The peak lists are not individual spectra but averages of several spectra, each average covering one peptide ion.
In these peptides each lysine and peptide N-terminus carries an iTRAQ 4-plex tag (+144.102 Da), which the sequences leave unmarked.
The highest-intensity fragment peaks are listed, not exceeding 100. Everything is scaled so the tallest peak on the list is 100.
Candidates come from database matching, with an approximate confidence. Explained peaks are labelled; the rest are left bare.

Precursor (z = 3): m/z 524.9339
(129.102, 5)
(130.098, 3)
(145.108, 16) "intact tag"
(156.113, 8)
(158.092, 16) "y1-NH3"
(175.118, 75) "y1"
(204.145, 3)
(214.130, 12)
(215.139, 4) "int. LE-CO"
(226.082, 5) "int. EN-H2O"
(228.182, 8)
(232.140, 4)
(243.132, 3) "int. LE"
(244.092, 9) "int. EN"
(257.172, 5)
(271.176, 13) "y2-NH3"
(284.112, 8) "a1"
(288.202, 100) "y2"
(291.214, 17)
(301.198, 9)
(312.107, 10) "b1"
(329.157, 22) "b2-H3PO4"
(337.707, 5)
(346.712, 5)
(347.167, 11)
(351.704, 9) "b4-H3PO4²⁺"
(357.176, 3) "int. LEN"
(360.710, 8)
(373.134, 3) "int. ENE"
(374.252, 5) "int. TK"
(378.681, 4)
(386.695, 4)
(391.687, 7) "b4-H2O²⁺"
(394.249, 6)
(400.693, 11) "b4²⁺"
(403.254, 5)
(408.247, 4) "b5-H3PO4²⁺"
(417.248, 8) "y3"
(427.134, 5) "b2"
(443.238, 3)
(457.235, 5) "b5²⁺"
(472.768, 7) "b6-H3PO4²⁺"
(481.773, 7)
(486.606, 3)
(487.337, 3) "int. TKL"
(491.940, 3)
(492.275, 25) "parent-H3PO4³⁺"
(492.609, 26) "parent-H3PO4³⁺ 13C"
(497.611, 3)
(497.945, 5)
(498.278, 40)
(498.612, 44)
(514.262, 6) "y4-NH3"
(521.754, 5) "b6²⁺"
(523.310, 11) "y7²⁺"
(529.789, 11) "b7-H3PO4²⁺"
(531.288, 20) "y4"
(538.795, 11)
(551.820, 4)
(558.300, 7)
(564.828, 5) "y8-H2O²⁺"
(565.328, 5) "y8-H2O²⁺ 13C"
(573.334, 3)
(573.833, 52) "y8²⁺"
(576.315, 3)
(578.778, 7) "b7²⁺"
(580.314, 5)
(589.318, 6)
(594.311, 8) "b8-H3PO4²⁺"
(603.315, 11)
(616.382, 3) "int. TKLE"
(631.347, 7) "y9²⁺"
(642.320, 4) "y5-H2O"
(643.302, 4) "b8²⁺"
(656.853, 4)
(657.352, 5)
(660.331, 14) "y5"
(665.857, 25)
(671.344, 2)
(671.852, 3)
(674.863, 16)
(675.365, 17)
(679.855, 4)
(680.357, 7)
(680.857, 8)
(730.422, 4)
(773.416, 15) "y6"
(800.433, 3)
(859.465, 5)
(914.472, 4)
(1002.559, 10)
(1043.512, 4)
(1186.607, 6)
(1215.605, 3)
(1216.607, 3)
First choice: S[+79.9663]DTKLENEIR
ID confidence: 70%
Close rivals: SDT[+79.9663]KLENEIR - 30%
These differ only in where the modification sits.
Protein match: DNA/RNA-binding protein ALBA2 (ALBA2, Q8IDN4) | Protein positions: 7-16 | Organism: Plasmodium falciparum

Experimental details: The sample originates from Plasmodium falciparum. Tandem mass spectra were obtained by HCD.